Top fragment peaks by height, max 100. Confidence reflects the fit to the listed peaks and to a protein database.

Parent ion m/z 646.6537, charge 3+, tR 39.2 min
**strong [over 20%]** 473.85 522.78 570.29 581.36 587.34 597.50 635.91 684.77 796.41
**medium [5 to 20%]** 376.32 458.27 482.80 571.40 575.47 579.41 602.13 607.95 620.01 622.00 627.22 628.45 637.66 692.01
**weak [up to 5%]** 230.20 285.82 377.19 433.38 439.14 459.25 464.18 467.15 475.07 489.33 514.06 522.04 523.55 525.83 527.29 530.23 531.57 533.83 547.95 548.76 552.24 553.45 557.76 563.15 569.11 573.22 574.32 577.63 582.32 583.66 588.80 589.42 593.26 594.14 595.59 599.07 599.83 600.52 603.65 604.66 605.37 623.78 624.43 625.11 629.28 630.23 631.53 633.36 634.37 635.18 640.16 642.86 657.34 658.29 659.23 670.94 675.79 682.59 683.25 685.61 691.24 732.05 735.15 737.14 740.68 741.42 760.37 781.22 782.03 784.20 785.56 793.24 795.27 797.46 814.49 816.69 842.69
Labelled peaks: 376.32 y1 +K[TMT6plex], 570.29 y3 +PP, 796.41 y5 +PE, 579.41 y8++ +PPS[Phospho], 657.34 y9++ +R, 458.27 b2 +[TMT6plex]-ID, 620.01 b8++, 527.29 b3-H3PO4, 683.25 b4-H3PO4, 522.78 b7-H3PO4++, 635.91 b9-H3PO4++, 684.77 b9++ or b10-H3PO4++, 377.19 y1 isotope, 459.25 b2 isotope, 797.46 y5 isotope
Best hit: [TMT6plex]-IDS[Phospho]RPPS[Phospho]PEPPK[TMT6plex]
Conf.: 99%
Modifications: a TMT 6/10/11-plex tag on the N-terminus, phosphorylation on S3, phosphorylation on S7 and a TMT 6/10/11-plex tag on K12
Intensity explained: 34%
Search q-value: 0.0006
Protein: Zinc finger homeobox protein 3 (ZFHX3, Q15911)
Residues: 2224-2235
Residues whose order the peaks leave open: I1-D2, P5-S7

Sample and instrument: Biological source: Homo sapiens. The study examines how short (3 h) amino acid withdrawal remodels the phosphoproteome of cytosolic and nuclear fractions of HEK293T cells. Fractionated samples from fed and starved cells were combined by TMT labelling, enriched for phosphopeptides and split into high-pH fractions. Conditions of this sample: strain: HEK293T; material: cells; extract: phosphopeptide enrichment (Fe-NTA); fraction: 4. Digested with trypsin. Instrument: Orbitrap Fusion Lumos (fragmentation by CID). Fragment tolerance: 0.5 m/z.